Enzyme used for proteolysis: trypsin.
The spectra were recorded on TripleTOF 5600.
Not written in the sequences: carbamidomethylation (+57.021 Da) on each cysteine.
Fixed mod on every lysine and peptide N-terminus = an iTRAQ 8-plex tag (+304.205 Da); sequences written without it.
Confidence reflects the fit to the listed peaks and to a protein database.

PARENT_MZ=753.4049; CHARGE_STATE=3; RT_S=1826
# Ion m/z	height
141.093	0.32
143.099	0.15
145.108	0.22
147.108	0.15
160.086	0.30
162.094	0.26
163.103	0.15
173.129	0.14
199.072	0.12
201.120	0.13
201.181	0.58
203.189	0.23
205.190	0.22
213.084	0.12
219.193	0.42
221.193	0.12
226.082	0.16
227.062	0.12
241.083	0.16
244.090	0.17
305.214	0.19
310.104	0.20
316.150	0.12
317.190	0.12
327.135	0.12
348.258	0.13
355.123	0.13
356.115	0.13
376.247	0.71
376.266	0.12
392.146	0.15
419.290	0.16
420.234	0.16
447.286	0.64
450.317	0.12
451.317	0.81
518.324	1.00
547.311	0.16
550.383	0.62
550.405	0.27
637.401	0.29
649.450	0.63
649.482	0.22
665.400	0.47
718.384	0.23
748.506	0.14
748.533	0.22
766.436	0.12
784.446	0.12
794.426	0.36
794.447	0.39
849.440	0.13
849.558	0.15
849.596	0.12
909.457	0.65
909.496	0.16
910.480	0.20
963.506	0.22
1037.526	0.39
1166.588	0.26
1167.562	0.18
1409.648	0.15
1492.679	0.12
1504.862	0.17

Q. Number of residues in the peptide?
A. The peptide has 15 residues.

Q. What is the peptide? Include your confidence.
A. AAAFEDQENETVVVK
Reliability: 0.99

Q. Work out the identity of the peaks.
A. 451.317 y1, 550.383 y2, 649.450 y3, 748.533 y4, 849.558 y5, 376.247 b1, 447.286 b2, 518.324 b3, 665.400 b4, 794.426 b5, 909.457 b6, 1037.526 b7, 1409.648 b10, 1492.679 b11-H2O, 348.258 a1, 419.290 a2, 766.436 a5, 244.090 int. DQ, 392.146 int. FED, 305.214 whole tag

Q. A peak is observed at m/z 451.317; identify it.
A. The peak at m/z 451.317 is the ion y1, which here means the last residue (K), charge 1+.

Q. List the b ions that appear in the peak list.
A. b1, b2, b3, b4, b5, b6, b7 and b10.